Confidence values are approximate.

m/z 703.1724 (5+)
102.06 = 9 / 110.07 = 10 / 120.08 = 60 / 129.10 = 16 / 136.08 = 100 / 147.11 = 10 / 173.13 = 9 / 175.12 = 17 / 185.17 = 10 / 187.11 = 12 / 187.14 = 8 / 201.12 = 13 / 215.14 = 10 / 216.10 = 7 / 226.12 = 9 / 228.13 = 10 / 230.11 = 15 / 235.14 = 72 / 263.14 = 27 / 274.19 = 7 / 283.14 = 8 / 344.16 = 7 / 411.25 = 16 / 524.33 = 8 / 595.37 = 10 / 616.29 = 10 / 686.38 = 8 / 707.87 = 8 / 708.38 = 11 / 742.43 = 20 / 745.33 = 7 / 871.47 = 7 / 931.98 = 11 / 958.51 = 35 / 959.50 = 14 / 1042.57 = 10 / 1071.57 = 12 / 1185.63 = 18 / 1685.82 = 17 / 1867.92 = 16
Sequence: VYFSEVSPRPHDTGLVTLVTQNLSEFALHVR
Reliability: very likely
Next best: none in contention
Chemical formula: C159H247N43O47
Monoisotopic mass: 3510.8260 Da
Precursor mass error: -0.1 ppm
Backbone bonds with an ion: 13 of 30
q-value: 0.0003
Protein: Formate-dependent phosphoribosylglycinamide formyltransferase (purT, P39771)
Stretches of unproven order: V1-Y2, F3-L15, V16-V19, T20-Q21
Marked peaks: imm E (102.06), imm H (110.07), imm F (120.08), imm Y (136.08), int. VT-CO (173.13), y1 (175.12), int. VS (187.11), int. TL-CO (187.14), int. VT (201.12), int. TL (215.14), int. NL (228.13), int. TQ (230.11), a2 (235.14), b2 (263.14), y2 (274.19), int. TQN (344.16), y3 (411.25), y4 (524.33), y5 (595.37), y12^2 (707.87), y6 (742.43), y7 (871.47), y8 (958.51), y9 (1071.57), y10 (1185.63), b15 (1685.82), b17-H2O (1867.92)

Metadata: organism=Bacillus subtilis subsp. subtilis str. 168. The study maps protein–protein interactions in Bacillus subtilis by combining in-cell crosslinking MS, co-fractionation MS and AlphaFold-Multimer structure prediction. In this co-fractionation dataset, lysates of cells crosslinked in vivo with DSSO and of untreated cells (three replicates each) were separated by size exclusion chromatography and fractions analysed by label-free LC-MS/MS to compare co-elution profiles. Digest: trypsin. Measurements were performed with Q Exactive as the instrument.